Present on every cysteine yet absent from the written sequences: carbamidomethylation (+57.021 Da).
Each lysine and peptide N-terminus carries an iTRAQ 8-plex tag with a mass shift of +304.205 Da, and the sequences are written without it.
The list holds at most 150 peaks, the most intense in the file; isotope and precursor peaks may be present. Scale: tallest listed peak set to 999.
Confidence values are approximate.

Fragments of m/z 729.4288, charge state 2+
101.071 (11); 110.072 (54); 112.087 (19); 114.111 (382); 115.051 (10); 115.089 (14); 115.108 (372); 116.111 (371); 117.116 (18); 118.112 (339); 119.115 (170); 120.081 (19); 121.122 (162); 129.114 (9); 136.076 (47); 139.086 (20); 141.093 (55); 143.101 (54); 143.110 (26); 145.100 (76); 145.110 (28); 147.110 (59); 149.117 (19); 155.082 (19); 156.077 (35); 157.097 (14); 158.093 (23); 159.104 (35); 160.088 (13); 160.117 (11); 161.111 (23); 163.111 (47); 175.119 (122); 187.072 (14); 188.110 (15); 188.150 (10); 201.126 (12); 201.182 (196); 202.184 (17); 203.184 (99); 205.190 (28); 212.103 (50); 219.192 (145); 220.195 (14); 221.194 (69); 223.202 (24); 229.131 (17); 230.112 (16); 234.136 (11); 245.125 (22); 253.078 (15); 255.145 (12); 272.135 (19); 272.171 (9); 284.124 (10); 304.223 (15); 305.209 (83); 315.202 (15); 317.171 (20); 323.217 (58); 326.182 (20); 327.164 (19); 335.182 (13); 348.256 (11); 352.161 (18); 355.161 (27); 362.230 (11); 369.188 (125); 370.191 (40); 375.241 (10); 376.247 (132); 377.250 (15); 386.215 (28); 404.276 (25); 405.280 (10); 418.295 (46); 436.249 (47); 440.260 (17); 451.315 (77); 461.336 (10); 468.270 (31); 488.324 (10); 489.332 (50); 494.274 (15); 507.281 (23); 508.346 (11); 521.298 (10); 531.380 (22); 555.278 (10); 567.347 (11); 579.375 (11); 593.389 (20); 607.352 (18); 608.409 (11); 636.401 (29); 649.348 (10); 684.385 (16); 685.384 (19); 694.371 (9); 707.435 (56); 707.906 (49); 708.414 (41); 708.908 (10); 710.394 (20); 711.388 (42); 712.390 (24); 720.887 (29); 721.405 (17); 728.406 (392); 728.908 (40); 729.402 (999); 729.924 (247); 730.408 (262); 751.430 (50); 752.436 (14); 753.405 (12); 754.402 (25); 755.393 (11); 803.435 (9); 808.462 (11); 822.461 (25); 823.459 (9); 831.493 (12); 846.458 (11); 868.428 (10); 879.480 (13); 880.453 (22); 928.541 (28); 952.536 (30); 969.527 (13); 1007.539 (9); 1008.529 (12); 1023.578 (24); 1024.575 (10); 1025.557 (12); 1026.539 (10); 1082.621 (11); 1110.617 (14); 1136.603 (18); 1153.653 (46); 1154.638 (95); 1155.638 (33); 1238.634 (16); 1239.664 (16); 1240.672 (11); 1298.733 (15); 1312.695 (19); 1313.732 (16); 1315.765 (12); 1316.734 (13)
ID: ALFN(deam)GAQK
P(correct): 90%
Modified residues: deamidation on N4; Chemical formula: C52[13C]14H108N16[15N]2O18; Calculated mass: 1456.8499 Da; Precursor mass error: -4.7 ppm; Explained intensity: 31%; Bond coverage: 7 of 7; Neutral mass: 1456.843 Da; Stretches of unproven order: none
Fragment assignments: 451.32 [y(1)], 579.38 [y(2)], 707.44 [y(4)], 822.46 [y(5)], 969.53 [y(6)], 1082.62 [y(7)], 376.25 [b(1)], 489.33 [b(2)], 636.40 [b(3)], 751.43 [b(4)], 808.46 [b(5)], 879.48 [b(6)], 1007.54 [b(7)], 348.26 [a(1)], 461.34 [a(2)], 608.41 [a(3)], 101.07 [imm. Q], 114.11 [reporter], 115.11 [reporter], 116.11 [reporter], 117.12 [reporter], 118.11 [reporter], 119.12 [reporter], 121.12 [reporter], 377.25 [b(1) M+1], 752.44 [b(4) M+1], 823.46 [y(5) M+1]

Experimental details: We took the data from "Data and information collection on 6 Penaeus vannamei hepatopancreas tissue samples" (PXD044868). Biological source: Penaeus vannamei. Sample details: material: hepatopancreas; treatment: white spot syndrome virus infection; time: 12 h post infection. Protein cleavage by trypsin. Which instrument? Q Exactive HF.